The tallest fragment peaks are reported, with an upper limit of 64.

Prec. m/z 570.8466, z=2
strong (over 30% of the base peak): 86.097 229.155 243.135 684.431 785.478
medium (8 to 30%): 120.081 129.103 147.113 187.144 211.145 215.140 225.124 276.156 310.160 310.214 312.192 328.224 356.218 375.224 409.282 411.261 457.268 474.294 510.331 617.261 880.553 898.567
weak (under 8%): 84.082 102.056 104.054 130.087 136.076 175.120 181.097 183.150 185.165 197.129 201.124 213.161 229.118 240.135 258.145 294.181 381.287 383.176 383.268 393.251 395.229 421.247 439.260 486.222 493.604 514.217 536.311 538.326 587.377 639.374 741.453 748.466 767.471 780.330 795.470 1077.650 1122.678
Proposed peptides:
#1 [+27.9949]-TLLTPLVVEK: more likely than not
#2 T[+27.9949]LLTPLVVEK: less likely
Same sequence; the site is what is uncertain.
Taxon: Sordaria macrospora | Measured neutral mass: 1139.679 Da
Fragment annotation for the leading candidate:
84.08 → imm(K-NH3)
86.10 → imm(L/I)
102.06 → a1
129.10 → y1-H2O
130.09 → y1-NH3
147.11 → y1
183.15 → PL-CO internal
185.17 → LV-CO internal
201.12 → VE-CO internal
211.15 → PL internal
213.16 → LV internal
215.14 → a2
225.12 → b2-H2O
229.12 → VE internal
243.14 → b2
258.15 → y2-H2O
276.16 → y2
294.18 → LTP-H2O internal
310.21 → PLV internal
312.19 → LTP internal
328.22 → a3
356.22 → b3
375.22 → y3
409.28 → PLVV internal
411.26 → TPLV internal
439.26 → b4-H2O
457.27 → b4
474.29 → y4
536.31 → b5-H2O
538.33 → PLVVE internal
587.38 → y5
684.43 → y6
748.47 → b7-H2O
767.47 → y7-H2O
785.48 → y7
880.55 → y8-H2O
898.57 → y8

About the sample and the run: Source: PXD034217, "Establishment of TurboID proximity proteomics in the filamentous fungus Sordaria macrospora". The sample derives from Sordaria macrospora. Sample details: material: mycelium; medium: Sordaria Westergaard's medium with 50 nM biotin and 40 mg/L arginine; time: 4 days growth; treatment: biotin boost 10 µM, 30 min; extract: biotin affinity purification (Strep-Tactin). Enzymatic digestion was performed using trypsin. Recorded on Q Exactive HF. These are deconvoluted peaks, so an ion of higher charge, the precursor included, can appear at its 1+ m/z.